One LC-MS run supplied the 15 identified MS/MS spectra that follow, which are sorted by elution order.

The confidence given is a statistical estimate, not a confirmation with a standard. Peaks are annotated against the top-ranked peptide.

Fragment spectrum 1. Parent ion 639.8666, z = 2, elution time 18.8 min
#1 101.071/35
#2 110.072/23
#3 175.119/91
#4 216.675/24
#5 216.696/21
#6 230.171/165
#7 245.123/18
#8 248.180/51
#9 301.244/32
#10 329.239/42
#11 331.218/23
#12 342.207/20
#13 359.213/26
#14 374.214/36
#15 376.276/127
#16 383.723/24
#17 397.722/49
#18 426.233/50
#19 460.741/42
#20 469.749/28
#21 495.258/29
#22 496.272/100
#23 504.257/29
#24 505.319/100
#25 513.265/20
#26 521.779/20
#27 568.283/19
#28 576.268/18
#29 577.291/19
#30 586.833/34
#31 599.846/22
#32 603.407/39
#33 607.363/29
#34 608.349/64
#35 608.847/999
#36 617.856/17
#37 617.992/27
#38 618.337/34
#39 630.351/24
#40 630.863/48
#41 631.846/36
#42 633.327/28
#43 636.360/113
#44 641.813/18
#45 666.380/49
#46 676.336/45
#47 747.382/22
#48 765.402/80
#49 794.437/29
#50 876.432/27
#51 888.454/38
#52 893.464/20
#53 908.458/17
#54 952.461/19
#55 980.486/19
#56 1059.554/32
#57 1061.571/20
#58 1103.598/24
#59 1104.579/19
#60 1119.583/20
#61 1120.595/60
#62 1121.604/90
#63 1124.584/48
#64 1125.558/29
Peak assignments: y1 +K[TMT6plex] = 376.276, y3 +NI = 603.407, b1 +[TMT6plex]-T = 331.218, b4 +TED = 676.336, parent-H2O^2 = 630.863, tag ion = 230.171
Best hit: [TMT6plex]-TTEDNIK[TMT6plex] 85%
Precursor mass error: -3.6 ppm
Explained intensity: 13%
Further peaks fit a co-eluting peptide: [TMT6plex]-EHLGQGSSQEMEK[TMT6plex], charge 3, m/z 640.00; its peaks: b2 = 496.272, y2 = 505.319, y3 = 636.360, b4 = 666.380, y4 = 765.402, b5 = 794.437, y5 = 893.464, y6 = 980.486

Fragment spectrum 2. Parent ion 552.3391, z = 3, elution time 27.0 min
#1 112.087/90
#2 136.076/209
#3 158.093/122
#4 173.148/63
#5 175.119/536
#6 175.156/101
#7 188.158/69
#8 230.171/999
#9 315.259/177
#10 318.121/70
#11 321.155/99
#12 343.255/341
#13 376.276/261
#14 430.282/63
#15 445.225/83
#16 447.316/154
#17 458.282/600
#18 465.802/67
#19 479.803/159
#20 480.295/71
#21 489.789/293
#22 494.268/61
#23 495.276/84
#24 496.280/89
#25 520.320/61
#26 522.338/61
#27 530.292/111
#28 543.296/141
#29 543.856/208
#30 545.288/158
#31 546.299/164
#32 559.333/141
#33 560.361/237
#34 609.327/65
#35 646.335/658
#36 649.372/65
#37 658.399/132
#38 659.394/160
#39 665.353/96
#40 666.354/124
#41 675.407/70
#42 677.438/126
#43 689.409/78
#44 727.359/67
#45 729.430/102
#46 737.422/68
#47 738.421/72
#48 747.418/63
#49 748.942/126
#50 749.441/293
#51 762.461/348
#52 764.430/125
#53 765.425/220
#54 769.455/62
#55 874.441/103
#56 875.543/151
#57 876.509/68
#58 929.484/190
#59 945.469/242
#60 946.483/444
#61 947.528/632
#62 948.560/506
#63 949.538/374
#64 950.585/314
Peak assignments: y1 +K[TMT6plex] = 376.276, y4 +TTV = 677.438, b4^2 = 489.789, tag ion = 230.171
Best hit: [TMT6plex]-EK[TMT6plex]FDTTVK[TMT6plex] 85%
Precursor mass error: +2.7 ppm
Explained intensity: 14%

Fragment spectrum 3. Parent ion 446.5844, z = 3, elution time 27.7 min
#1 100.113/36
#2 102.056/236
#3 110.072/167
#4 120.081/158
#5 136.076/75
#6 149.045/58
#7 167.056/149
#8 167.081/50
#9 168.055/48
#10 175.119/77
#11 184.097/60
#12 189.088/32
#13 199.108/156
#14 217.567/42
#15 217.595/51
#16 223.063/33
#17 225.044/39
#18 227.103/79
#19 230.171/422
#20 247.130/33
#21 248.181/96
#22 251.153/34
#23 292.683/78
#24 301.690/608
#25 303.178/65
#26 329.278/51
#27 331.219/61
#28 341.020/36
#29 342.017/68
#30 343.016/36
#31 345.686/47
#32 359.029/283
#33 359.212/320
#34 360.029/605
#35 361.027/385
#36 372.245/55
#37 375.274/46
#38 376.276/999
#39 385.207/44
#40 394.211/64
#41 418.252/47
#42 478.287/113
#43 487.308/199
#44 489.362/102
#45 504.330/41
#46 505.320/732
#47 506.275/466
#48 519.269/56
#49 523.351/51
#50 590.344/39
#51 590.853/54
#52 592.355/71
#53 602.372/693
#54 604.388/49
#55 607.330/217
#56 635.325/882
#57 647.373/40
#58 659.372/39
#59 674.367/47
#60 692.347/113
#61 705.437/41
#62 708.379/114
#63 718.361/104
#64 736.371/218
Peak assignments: y1 +K[TMT6plex] = 376.276, y2 +E = 505.320, y3 +P = 602.372, y3^2 = 301.690, b1 +[TMT6plex]-E = 359.212, b3 +FE = 635.325, b4 +T = 736.371, y2-H2O = 487.308, y3-H2O^2 = 292.683, b4-H2O = 718.361, a1 = 331.219, a2 = 478.287, a3 = 607.330, a4 = 708.379, int TP = 199.108, int PE = 227.103, Imm-E = 102.056, Imm-F = 120.081, tag ion = 230.171
Best hit: [TMT6plex]-EFETPEK[TMT6plex] 99%
Precursor mass error: +2.5 ppm
Explained intensity: 61%

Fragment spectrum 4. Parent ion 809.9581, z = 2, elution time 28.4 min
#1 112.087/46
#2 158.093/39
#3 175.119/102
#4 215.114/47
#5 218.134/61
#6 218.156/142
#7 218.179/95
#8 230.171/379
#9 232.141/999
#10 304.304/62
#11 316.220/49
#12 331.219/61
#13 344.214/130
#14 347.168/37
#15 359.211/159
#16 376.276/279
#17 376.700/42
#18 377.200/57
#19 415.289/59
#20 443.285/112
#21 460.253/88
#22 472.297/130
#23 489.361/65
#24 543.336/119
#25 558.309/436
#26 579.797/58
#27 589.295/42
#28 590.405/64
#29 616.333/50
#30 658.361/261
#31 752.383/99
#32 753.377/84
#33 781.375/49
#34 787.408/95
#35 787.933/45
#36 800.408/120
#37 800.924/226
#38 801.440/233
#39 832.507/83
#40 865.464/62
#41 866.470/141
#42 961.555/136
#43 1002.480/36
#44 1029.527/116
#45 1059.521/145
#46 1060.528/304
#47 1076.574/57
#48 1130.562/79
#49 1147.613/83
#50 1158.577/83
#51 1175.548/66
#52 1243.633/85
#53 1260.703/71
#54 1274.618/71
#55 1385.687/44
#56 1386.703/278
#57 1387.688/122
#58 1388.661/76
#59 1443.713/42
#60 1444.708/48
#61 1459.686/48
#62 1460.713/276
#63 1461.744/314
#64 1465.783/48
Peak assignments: y1 +K[TMT6plex] = 376.276, y2 +L = 489.361, y3 +T = 590.405, y5 +NQ = 832.507, y6 +E = 961.555, y7 +D = 1076.574, y8 +A = 1147.613, y9 +L = 1260.703, b1 +[TMT6plex]-E = 359.211, b2 +L = 472.297, b3 +A = 543.336, b4 +D = 658.361, b5 +E = 787.408, b8 +NQT = 1130.562, b9 +L = 1243.633, a1 = 331.219, parent-NH3^2 = 801.440, tag ion = 230.171
Best hit: [TMT6plex]-ELADENQTLK[TMT6plex] 99%
Precursor mass error: +2.3 ppm
Explained intensity: 30%

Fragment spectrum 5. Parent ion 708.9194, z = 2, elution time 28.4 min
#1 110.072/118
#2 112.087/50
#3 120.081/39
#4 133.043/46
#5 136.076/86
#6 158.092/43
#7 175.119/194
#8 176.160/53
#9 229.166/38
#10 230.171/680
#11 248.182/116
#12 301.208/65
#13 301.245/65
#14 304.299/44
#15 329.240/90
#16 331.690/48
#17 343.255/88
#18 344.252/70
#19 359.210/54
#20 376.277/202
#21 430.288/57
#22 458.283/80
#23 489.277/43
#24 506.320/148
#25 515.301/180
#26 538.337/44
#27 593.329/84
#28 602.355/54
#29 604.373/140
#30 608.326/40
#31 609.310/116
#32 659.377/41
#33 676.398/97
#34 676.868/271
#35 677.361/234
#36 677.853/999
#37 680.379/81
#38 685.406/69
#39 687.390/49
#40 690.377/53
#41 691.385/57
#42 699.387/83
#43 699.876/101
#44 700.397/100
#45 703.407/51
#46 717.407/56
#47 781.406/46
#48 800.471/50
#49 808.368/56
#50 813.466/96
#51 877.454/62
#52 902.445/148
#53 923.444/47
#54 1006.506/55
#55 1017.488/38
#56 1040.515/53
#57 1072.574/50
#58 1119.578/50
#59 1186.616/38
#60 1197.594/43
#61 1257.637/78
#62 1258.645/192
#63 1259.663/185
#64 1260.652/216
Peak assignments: y1 +K[TMT6plex] = 376.277, y3 +PM = 604.373, b1 +[TMT6plex]-V = 329.240, b2 +E = 458.283, b4 +VQ = 685.406, b5 +Q = 813.466, a1 = 301.245, a2 = 430.288, parent-NH3^2 = 700.397, tag ion = 230.171
Best hit: [TMT6plex]-VEVQQPMK[TMT6plex] 90%
Precursor mass error: +2.1 ppm
Explained intensity: 22%

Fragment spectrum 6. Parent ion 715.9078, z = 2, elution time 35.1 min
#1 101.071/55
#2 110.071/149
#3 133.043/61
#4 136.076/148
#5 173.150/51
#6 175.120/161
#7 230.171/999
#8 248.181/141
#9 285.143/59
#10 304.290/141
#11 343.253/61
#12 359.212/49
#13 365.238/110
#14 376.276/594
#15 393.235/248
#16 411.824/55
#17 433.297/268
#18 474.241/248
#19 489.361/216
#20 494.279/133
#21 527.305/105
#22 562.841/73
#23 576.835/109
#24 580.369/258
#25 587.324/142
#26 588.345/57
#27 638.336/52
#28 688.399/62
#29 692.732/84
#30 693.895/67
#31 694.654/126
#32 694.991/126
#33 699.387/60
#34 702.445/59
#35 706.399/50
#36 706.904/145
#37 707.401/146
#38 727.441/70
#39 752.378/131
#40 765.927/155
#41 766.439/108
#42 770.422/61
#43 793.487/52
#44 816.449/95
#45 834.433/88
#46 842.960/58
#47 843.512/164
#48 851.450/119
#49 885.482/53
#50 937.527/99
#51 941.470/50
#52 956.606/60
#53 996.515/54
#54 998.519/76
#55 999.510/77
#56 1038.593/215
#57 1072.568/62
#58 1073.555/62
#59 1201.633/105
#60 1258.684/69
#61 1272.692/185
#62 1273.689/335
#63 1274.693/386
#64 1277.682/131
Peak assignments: y1 +K[TMT6plex] = 376.276, y2 +G = 433.297, y3 +F = 580.369, y5 +NV = 793.487, y7 +GS = 937.527, y8 +T = 1038.593, b1 +[TMT6plex]-Y = 393.235, b2 +T = 494.279, b4 +GS = 638.336, b5 +N = 752.378, b6 +V = 851.450, b7 +F = 998.519, b6-NH3 = 834.433, a1 = 365.238, parent-H2O^2 = 706.904, parent-NH3^2 = 707.401, Imm-Y = 136.076, tag ion = 230.171
Best hit: [TMT6plex]-YTGSNVFGK[TMT6plex] 99%
Precursor mass error: +2.7 ppm
Explained intensity: 44%

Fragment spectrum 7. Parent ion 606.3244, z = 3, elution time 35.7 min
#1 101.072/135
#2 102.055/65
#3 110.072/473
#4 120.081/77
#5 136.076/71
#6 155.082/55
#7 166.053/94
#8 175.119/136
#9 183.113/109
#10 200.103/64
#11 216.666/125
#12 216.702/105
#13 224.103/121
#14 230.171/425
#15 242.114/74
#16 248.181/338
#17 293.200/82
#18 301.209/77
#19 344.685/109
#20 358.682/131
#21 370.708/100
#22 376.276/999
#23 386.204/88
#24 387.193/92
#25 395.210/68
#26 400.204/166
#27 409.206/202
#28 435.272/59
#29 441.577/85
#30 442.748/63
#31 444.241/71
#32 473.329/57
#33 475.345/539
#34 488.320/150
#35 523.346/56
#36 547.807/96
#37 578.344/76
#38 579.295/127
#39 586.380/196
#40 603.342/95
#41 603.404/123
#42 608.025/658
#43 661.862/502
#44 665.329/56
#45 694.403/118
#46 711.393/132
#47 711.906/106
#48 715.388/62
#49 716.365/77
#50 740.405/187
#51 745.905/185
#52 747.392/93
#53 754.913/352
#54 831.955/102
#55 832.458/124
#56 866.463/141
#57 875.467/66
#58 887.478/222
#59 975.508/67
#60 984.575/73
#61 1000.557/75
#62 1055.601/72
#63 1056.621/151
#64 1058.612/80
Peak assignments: y1 +R = 175.119, y4 +ISL = 488.320, y5 +D = 603.342, y6 +H = 740.405, y6^2 = 370.708, y7 +F = 887.478, y7^2 = 444.241, y8 +I = 1000.557, b3 +[TMT6plex]-YEG = 579.295, b4 +H = 716.365, b4^2 = 358.682, b5^2 +T = 409.206, b9^2 = 665.329, b5-H2O^2 = 400.204, Imm-E = 102.055, Imm-H = 110.072, Imm-F = 120.081, Imm-Y = 136.076, tag ion = 230.171
Best hit: [TMT6plex]-YEGHTIFHDISLR 99%
Precursor mass error: +2.4 ppm
Explained intensity: 29%

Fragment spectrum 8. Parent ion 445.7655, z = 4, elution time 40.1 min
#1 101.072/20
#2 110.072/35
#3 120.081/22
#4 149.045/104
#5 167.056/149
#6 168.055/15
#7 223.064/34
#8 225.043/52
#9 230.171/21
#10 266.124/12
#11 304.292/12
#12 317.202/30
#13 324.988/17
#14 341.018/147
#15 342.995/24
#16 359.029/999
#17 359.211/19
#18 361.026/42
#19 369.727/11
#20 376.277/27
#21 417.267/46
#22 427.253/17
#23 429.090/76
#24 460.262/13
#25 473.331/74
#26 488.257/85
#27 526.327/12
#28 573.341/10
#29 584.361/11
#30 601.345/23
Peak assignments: y1 +K[TMT6plex] = 376.277, y2 +P = 473.331, y4^2 +HQ = 369.727, y7^2 +SLL = 526.327, b1 +[TMT6plex]-E = 359.211, b2 +E = 488.257, b3 +L = 601.345, y3-NH3 = 584.361, a2 = 460.262, a3 = 573.341, Imm-Q = 101.072, Imm-H = 110.072, tag ion = 230.171
Best hit: [TMT6plex]-EELQSLLHQPK[TMT6plex] 90%
Precursor mass error: +1.8 ppm
Explained intensity: 17%

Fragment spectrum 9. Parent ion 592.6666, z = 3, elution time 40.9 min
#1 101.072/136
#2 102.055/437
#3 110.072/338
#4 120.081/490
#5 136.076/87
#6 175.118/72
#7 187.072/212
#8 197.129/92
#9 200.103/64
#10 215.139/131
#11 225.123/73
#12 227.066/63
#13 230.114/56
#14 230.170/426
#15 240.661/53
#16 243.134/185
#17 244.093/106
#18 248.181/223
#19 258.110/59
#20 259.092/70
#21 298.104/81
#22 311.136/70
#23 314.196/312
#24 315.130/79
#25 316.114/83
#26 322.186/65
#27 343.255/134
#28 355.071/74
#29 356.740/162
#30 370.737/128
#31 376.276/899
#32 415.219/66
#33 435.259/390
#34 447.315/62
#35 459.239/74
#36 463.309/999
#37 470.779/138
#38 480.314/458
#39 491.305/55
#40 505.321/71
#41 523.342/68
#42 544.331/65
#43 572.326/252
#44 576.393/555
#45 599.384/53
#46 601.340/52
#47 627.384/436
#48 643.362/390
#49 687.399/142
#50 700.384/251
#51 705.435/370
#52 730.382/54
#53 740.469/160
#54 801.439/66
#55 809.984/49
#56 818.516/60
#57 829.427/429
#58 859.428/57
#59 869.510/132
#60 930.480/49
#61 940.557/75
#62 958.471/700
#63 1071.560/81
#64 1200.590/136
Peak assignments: y1 +K[TMT6plex] = 376.276, y2 +S = 463.309, y3 +L = 576.393, y4 +E = 705.435, y5 +L = 818.516, b2 +[TMT6plex]-DN = 459.239, b3 +I = 572.326, b4 +A = 643.362, b5 +G = 700.384, b6 +E = 829.427, b7 +E = 958.471, b8 +L = 1071.560, b9 +E = 1200.590, a3 = 544.331, a7 = 930.480, int GE = 187.072, int EL-CO = 215.139, int EL-H2O = 225.123, int EL = 243.134, int AGE = 258.110, int EE = 259.092, int GEE-H2O = 298.104, int GEE = 316.114, Imm-E = 102.055, tag ion = 230.170
Best hit: [TMT6plex]-DNIAGEELELSK[TMT6plex] 99%
Precursor mass error: +3.4 ppm
Explained intensity: 57%

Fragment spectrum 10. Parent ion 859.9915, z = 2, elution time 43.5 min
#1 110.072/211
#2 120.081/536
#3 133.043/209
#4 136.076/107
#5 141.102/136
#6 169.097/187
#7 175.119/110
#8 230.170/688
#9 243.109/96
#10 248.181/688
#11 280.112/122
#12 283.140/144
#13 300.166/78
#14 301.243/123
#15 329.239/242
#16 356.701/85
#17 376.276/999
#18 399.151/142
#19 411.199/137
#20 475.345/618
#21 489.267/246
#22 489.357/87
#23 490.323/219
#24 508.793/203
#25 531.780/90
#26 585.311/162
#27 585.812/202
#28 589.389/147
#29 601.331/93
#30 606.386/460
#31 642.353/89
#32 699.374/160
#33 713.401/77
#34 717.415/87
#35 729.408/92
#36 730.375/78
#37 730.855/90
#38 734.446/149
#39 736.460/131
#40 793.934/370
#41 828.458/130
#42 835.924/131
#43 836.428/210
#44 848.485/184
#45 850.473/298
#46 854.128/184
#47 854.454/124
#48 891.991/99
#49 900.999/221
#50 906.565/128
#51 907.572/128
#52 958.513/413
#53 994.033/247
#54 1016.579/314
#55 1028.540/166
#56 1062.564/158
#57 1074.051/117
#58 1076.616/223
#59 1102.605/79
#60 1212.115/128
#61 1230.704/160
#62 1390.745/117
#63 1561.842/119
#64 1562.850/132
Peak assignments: y1 +K[TMT6plex] = 376.276, y2 +L = 489.357, y10 = 1230.704, y11 +C[Carbamidomethyl] = 1390.745, b1 +[TMT6plex]-V = 329.239, b2 +C[Carbamidomethyl] = 489.267, a1 = 301.243, Imm-C(cam) = 133.043, tag ion = 230.170
Best hit: [TMT6plex]-VC[Carbamidomethyl]PAGTAAC[Carbamidomethyl]LLK[TMT6plex] 90%
Precursor mass error: +3.5 ppm
Explained intensity: 22%

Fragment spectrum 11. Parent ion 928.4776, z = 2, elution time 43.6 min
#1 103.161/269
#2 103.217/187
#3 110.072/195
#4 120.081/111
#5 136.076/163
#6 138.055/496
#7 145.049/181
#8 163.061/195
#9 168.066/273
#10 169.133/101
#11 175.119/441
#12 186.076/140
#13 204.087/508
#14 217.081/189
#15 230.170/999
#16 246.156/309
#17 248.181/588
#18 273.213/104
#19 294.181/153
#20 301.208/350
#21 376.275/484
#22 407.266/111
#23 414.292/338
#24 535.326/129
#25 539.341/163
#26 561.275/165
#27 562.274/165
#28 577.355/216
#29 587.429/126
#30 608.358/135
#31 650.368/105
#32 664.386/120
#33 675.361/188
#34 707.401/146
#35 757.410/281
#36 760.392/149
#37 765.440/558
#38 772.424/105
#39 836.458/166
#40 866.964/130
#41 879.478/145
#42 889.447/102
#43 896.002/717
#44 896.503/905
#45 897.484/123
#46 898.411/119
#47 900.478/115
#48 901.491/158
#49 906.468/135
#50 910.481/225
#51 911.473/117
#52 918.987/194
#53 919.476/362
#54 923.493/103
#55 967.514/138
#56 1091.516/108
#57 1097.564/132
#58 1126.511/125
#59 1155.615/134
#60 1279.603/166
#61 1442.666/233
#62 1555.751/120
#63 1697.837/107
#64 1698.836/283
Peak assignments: y1 +R = 175.119, y2 +A = 246.156, y7 = 760.392, y8 +E = 889.447, y10 +AM = 1091.516, y12 +ST = 1279.603, y13 +Y = 1442.666, y14 +L = 1555.751, b1 +[TMT6plex]-A = 301.208, b2 +L = 414.292, b3 +Y = 577.355, b4 +S = 664.386, b5 +T = 765.440, b6 +A = 836.458, b7 +M = 967.514, a1 = 273.213, parent-H2O^2 = 919.476, Imm-Y = 136.076, tag ion = 230.170
Best hit: [TMT6plex]-ALYSTAMESIQGEAR 99%
Precursor mass error: +3.1 ppm
Explained intensity: 34%

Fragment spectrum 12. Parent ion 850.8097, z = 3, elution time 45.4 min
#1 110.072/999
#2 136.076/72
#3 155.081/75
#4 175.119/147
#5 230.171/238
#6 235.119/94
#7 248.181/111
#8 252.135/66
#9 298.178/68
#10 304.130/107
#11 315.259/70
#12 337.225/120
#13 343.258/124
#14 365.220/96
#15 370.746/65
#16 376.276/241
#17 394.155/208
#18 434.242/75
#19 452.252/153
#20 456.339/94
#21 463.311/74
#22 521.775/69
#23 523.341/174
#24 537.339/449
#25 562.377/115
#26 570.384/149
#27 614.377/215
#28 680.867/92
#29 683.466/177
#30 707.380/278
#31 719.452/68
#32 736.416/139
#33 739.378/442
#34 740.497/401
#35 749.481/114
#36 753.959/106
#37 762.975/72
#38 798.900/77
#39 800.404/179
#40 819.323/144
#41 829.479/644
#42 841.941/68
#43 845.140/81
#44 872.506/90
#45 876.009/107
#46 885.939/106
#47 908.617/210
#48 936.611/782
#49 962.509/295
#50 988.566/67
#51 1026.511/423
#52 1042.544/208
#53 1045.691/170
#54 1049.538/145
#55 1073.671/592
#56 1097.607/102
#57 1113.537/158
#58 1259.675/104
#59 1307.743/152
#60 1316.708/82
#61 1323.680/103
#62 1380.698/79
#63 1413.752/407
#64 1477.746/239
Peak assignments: y1 +R = 175.119, y7 = 800.404, y9 +PE = 1026.511, y10 +S = 1113.537, y12 +PL = 1323.680, y13 +G = 1380.698, y14 +P = 1477.746, y14^2 = 739.378, b1 +[TMT6plex]-I = 343.258, b2 +I = 456.339, b3 +N = 570.384, b4 +L = 683.466, b5 +G = 740.497, b7 +PV = 936.611, b8 +H = 1073.671, b8^2 = 537.339, b10^2 +PG = 614.377, b12^2 +PL = 719.452, b15^2 +SPE = 876.009, b17^2 +PQ = 988.566, y7-CH4SO = 736.416, y9-CH4SO = 962.509, y10-CH4SO = 1049.538, y12-CH4SO = 1259.675, y13-CH4SO = 1316.708, y14-CH4SO = 1413.752, y14-CH4SO^2 = 707.380, y15-H2O^2 = 798.900, b13-H2O^2 = 753.959, a1 = 315.259, a7 = 908.617, parent-CH4SO^3 = 829.479, parent-NH3^3 = 845.140, int GP = 155.081, int HP = 235.119, int PGP = 252.135, int PLS = 298.178, int PGPL = 365.220, int PGPLS = 452.252, Imm-H = 110.072, tag ion = 230.171
Best hit: [TMT6plex]-IINLGPVHPGPLSPEPQPM[Oxidation]GVR 99%
Precursor mass error: +3.2 ppm
Explained intensity: 77%

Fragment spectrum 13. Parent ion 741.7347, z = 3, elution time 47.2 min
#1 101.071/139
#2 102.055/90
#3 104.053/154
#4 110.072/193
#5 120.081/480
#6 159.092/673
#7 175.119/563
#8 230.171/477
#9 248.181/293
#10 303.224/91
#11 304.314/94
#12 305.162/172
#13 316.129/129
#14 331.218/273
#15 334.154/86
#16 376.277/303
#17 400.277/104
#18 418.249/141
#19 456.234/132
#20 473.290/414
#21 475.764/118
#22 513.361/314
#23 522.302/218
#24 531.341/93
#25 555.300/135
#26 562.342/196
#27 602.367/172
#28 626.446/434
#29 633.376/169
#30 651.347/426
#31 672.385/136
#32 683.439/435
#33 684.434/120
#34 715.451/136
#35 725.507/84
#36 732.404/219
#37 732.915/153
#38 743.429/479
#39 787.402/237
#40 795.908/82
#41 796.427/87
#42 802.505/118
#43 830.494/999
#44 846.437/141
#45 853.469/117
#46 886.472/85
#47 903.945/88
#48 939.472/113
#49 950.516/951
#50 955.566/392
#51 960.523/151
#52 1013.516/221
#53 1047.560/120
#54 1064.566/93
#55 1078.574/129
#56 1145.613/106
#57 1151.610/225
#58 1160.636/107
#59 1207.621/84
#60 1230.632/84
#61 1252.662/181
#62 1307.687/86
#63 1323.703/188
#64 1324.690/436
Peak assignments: y1 +R = 175.119, y4 +GSH = 456.234, y5 +V = 555.300, y7 +LQ = 796.427, y8 +G = 853.469, y9 +P = 950.516, y9^2 = 475.764, y10 +Q = 1078.574, y11 +E = 1207.621, b3 +[TMT6plex]-GSV = 473.290, b5 +PL = 683.439, b6 +F = 830.494, b8 +WE = 1145.613, a6 = 802.505, Imm-Q = 101.071, Imm-E = 102.055, Imm-H = 110.072, Imm-F = 120.081, Imm-W = 159.092, tag ion = 230.171
Best hit: [TMT6plex]-GSVPLFWEQPGLQVGSHR 99%
Precursor mass error: +1.1 ppm
Explained intensity: 44%
Further peaks fit a co-eluting peptide: [TMT6plex]-TSLALDESLFR, charge 2, m/z 740.91; its peaks: b2 = 418.249, y4 = 522.302, b4 = 602.367, y5 = 651.347, b5 = 715.451

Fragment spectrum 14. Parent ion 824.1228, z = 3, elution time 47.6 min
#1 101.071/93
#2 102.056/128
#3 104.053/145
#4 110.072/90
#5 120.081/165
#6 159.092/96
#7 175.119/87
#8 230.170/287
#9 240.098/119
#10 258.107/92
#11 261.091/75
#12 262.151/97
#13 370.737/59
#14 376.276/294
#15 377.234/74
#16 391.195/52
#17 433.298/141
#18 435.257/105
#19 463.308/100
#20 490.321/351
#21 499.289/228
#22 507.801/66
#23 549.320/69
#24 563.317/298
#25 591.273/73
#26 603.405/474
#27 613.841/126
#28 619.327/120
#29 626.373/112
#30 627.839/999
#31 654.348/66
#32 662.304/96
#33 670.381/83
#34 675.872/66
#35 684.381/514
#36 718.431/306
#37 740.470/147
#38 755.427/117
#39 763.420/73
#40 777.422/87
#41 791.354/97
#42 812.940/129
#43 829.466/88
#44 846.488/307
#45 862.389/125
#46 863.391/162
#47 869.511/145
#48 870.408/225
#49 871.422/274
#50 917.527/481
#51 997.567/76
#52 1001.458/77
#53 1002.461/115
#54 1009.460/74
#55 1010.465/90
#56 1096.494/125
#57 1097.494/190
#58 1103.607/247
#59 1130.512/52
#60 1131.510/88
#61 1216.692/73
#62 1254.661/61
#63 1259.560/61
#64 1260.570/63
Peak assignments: y1 +K[TMT6plex] = 376.276, y4 +DLN = 718.431, y5 +Q = 846.488, y6 +A = 917.527, y7 +W = 1103.607, y8 +L = 1216.692, b2 +[TMT6plex]-FL = 490.321, b3 +L = 603.405, b4 +H = 740.470, b4^2 = 370.737, b5 +E = 869.511, b5^2 = 435.257, b6 +Q = 997.567, b6^2 = 499.289, b7^2 +Q = 563.317, b8 +E = 1254.661, b8^2 = 627.839, b9^2 +L = 684.381, b10^2 +W = 777.422, b11^2 +A = 812.940, y5-NH3 = 829.466, b8-NH3^2 = 619.327, b9-NH3^2 = 675.872, int EQ-H2O = 240.098, int EQ = 258.107, Imm-Q = 101.071, Imm-E = 102.056, Imm-H = 110.072, Imm-F = 120.081, Imm-W = 159.092, tag ion = 230.170
Best hit: [TMT6plex]-FLLHEQQELWAQDLNK[TMT6plex] 99%
Precursor mass error: +1.8 ppm
Explained intensity: 66%

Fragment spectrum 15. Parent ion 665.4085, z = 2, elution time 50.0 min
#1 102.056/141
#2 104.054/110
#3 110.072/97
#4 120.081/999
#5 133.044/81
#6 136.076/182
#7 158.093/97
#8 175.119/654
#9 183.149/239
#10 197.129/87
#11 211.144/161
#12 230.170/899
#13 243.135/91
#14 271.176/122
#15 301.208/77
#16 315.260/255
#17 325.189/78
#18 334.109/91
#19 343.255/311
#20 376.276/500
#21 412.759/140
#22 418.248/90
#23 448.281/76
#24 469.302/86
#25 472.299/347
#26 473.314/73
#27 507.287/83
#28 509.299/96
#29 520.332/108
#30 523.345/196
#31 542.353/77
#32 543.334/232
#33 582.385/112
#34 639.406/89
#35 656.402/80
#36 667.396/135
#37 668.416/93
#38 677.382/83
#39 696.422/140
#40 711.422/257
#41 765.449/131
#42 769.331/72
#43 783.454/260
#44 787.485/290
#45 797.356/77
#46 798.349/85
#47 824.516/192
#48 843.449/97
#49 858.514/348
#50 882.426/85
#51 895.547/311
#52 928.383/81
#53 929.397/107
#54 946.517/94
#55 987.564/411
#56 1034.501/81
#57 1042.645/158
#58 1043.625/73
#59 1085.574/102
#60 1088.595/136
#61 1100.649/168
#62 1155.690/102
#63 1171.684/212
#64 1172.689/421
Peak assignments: y1 +R = 175.119, y7 = 787.485, y8 +A = 858.514, y9 +E = 987.564, b1 +[TMT6plex]-I = 343.255, b2 +E = 472.299, b3 +A = 543.334, b5 +PA = 711.422, b6 +L = 824.516, b7 +A = 895.547, b9 +FL = 1155.690, y1-NH3 = 158.093, y2-NH3 = 271.176, y3-NH3 = 418.248, a1 = 315.260, parent-H2O^2 = 656.402, Imm-E = 102.056, Imm-F = 120.081, tag ion = 230.170
Best hit: [TMT6plex]-IEAPALAFLR 99%
Precursor mass error: +0.4 ppm
Explained intensity: 51%

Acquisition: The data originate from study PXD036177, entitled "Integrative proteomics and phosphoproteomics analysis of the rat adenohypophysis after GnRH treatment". This one is from Rattus norvegicus. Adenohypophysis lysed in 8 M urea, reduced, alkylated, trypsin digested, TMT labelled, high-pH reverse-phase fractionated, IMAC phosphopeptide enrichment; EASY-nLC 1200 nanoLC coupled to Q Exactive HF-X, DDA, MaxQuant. Sample details: material: adenohypophysis; multiplexed conditions: negative control and GnRH (gonadorelin) treated. Digestion protease: trypsin. The technique used to fragment the peptides was HCD.